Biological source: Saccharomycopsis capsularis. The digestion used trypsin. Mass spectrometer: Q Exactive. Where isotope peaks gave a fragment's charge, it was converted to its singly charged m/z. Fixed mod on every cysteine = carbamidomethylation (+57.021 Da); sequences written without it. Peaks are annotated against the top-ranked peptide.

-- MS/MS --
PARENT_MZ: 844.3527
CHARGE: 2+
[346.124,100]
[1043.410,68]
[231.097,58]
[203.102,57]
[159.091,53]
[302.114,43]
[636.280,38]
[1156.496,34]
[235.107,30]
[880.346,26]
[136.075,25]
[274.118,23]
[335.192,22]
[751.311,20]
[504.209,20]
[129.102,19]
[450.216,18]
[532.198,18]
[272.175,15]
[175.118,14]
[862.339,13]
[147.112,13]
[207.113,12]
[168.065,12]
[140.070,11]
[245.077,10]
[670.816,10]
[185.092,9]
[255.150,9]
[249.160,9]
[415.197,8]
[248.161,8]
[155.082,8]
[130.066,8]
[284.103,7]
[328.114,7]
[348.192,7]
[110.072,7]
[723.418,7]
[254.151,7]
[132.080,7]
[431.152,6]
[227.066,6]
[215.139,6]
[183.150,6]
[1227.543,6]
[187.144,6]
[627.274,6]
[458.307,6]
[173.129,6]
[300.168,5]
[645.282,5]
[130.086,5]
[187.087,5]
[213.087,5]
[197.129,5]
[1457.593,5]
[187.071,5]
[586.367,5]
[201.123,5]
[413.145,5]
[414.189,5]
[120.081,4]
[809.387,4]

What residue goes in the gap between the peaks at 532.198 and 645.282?
The interval measures 113.084 and matches leucine or isoleucine (L/I), residue mass 113.084.

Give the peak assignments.
y1 +K 147.11
y2 +T 248.16
y6 636.28
y8 +DE 880.35
y9 +Y 1043.41
y10 +L 1156.50
y12 +DW 1457.59
b2 +TE 231.10
b3 +D 346.12
b4 +W 532.20
b5 +L 645.28
y1-H2O 129.10
y1-NH3 130.09
y8-H2O 862.34
b2-H2O 213.09
b3-H2O 328.11
b5-H2O 627.27
a2 203.10
a4 504.21
internal-EG 187.07
internal-ED-H2O 227.07
internal-ED 245.08
internal-WL-CO 272.18
internal-DW-CO 274.12
internal-WL 300.17
internal-DW 302.11
internal-EDW-H2O 413.15
internal-DWL 415.20
internal-EDW 431.15
Imm-Y 136.08
Imm-W 159.09

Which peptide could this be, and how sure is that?
TEDWLYDEGDDTTK
Estimated confidence: highly likely, 95%
Could also be: nothing close